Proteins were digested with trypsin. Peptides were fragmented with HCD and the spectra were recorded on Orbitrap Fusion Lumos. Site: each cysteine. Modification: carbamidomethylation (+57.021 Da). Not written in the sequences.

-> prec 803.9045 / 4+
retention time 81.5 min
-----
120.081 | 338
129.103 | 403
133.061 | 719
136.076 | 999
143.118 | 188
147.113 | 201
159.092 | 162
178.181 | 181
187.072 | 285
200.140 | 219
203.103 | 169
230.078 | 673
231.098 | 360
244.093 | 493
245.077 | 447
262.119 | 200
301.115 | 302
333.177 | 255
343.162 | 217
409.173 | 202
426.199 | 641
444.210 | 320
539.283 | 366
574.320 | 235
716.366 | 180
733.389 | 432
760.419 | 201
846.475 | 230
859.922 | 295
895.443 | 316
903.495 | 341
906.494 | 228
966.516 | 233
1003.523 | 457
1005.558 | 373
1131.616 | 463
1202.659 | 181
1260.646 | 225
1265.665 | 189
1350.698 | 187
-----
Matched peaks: y1 +K (147.113); y3 +AD (333.177); y5 +LQ (574.320); y7 +SV (760.419); y9 +GW (1003.523); y11 +AK (1202.659); y16++ (859.922); y17++ +A (895.443); b6 (733.389); b7 +I (846.475); b8 +G (903.495); b10 +LD (1131.616); b11 +E (1260.646); y1-H2O (129.103); y4-NH3 (444.210); b6-NH3 (716.366); int DA (187.072); int AK (200.140); int TE-CO (203.103); int ND (230.078); int TE (231.098); int DE (245.077); int FN (262.119); int AND (301.115); imm. F (120.081); imm. Y (136.076); imm. W (159.092)
Assignment: KTEIFNIGLDEYANDATDAKGWSVLQADK [highly likely]
PTMs: none; Chemical formula: C142H218N36O49; Monoisotopic mass: 3211.5673 Da; Precursor error: +6.7 ppm; Bonds covered: 13 of 28; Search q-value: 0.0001; Observed mass: 3211.589 Da; Residues the ladder does not order: K1-N6, L9-D10, N14-D18, A19-K20, G21-W22, S23-V24, L25-Q26, A27-D28